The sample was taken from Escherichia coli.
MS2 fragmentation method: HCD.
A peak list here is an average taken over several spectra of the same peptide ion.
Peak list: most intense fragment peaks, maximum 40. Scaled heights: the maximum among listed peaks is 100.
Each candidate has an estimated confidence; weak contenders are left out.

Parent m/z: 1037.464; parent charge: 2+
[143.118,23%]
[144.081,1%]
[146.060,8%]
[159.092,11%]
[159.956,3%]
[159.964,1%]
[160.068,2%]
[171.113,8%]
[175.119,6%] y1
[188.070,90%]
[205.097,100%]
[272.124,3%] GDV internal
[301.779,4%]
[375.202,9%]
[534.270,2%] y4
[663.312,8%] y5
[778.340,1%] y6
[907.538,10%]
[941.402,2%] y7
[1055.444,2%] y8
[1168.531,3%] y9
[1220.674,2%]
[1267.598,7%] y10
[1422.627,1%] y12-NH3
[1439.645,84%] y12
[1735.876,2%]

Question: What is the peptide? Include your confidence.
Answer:
  S(+79.97)EPIKGDVLNYDEVMER - high

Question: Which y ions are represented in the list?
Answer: y1, y4, y5, y6, y7, y8, y9, y10 and y12.

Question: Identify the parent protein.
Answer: Formate acetyltransferase 1 (pflB, P09373), residues 463 to 479.

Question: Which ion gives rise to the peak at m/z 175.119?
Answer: m/z 175.119: y1, the last residue (R), charge 1+.